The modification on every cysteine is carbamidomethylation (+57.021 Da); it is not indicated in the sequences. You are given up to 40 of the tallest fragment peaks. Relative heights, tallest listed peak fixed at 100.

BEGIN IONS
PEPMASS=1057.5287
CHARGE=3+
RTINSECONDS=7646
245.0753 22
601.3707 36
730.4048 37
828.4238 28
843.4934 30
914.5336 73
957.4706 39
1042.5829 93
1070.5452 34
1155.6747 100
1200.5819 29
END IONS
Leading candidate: LTRNEDVEIEEDESENLIQALEAELLR [0.90]
Mods: none; Elemental formula: C133H220N36O53; Monoisotopic mass: 3169.5626 Da; Share of listed intensity explained: 94%; Bond coverage: 9 of 26; Precursor neutral mass: 3169.564 Da
Marked peaks:
245.0753,internal ED
601.3707,y5
730.4048,y6
828.4238,b7
843.4934,y7
914.5336,y8
957.4706,b8
1042.5829,y9
1070.5452,b9
1155.6747,y10

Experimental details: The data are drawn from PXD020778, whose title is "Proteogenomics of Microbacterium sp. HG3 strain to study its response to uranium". Source species: Microbacterium sp. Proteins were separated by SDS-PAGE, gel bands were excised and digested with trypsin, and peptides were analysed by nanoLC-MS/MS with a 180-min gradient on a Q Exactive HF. The sample: strain: HG3. Cleaved with trypsin. Which instrument? Q Exactive HF.